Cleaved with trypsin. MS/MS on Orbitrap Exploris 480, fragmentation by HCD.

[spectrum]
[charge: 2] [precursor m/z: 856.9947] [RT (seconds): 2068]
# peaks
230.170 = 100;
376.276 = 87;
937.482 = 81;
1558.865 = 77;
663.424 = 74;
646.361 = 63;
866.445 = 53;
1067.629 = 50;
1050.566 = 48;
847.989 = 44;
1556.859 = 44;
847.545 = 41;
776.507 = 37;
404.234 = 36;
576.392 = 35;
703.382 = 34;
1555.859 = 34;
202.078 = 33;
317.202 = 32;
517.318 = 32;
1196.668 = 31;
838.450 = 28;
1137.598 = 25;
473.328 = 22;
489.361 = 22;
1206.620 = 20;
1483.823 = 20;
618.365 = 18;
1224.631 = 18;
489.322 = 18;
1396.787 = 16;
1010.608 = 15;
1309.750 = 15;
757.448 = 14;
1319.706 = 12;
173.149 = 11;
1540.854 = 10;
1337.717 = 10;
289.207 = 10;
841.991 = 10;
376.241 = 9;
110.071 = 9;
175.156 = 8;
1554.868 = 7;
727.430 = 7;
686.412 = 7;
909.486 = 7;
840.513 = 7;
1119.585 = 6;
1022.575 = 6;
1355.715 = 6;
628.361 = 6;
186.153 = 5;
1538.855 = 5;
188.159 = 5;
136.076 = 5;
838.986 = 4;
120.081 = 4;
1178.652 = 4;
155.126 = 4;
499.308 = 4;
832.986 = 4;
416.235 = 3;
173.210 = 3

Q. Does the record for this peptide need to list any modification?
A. Reportable modification: yes; a TMT 6/10/11-plex tag on the N-terminus and a TMT 6/10/11-plex tag on K12.

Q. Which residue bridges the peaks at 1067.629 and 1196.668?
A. It works out to 129.039, which fits glutamate (E) (residue mass 129.043).

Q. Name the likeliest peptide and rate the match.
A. (tmt)-SSLEGYAISSIK(tmt), probability 99%

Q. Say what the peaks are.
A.
136.076	imm(Y)
230.170	whole tag
289.207	a1
317.202	b1
376.241	a2
376.276	y1
404.234	b2
489.322	a3
489.361	y2
499.308	b3-H2O
517.318	b3
576.392	y3
618.365	a4
646.361	b4
663.424	y4
703.382	b5
776.507	y5
838.450	a6
847.545	y6
847.989	p-H2O^2+
866.445	b6
909.486	a7
937.482	b7
1010.608	y7
1022.575	a8
1050.566	b8
1067.629	y8
1119.585	b9-H2O
1137.598	b9
1178.652	y9-H2O
1196.668	y9
1206.620	b10-H2O
1224.631	b10
1309.750	y10
1319.706	b11-H2O
1337.717	b11
1396.787	y11

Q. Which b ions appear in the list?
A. b1, b2, b3, b4, b5, b6, b7, b8, b9, b10 and b11.